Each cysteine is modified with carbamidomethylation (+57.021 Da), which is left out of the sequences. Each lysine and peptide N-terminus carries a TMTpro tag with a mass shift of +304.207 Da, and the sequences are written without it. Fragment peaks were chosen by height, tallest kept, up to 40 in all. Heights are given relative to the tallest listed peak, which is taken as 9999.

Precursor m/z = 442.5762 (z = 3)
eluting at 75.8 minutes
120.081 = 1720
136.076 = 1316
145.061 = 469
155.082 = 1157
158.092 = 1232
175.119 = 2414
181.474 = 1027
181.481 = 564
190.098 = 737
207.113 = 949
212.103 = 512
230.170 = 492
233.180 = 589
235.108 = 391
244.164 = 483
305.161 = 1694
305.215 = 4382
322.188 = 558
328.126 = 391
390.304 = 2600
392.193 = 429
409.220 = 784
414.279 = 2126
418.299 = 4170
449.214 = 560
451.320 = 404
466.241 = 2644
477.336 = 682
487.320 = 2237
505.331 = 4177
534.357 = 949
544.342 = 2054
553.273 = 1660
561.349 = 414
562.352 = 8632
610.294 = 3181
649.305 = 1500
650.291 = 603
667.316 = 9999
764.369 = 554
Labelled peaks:
175.119: y(1)
322.188: y(2)
409.220: y(3)
466.241: y(4)
553.273: y(5)
610.294: y(6)
667.316: y(7)
764.369: y(8)
418.299: b(1)
505.331: b(2)
562.352: b(3)
158.092: y(1)-NH3
305.161: y(2)-NH3
392.193: y(3)-NH3
449.214: y(4)-NH3
649.305: y(7)-H2O
650.291: y(7)-NH3
487.320: b(2)-H2O
544.342: b(3)-H2O
390.304: a(1)
477.336: a(2)
534.357: a(3)
145.061: internal SG
155.082: internal GP
207.113: internal SF-CO
212.103: internal GPG
235.108: internal SF
120.081: immonium F
305.215: tag ion
Best hit: LSGPGGSGSFR
How sure: confident
Modifications: only the fixed ones
Elemental formula: C51[13C]7H93N15[15N]2O18
Calculated monoisotopic mass: 1324.7060 Da
Precursor mass error: +0.6 ppm
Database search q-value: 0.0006
Species: Mus musculus
Order not fixed by the main ion series: none

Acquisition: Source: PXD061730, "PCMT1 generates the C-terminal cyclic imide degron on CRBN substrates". Organisms in this study: Homo sapiens and Mus musculus. Digestion of the proteins employed trypsin. Data were collected with HCD fragmentation on Orbitrap Eclipse.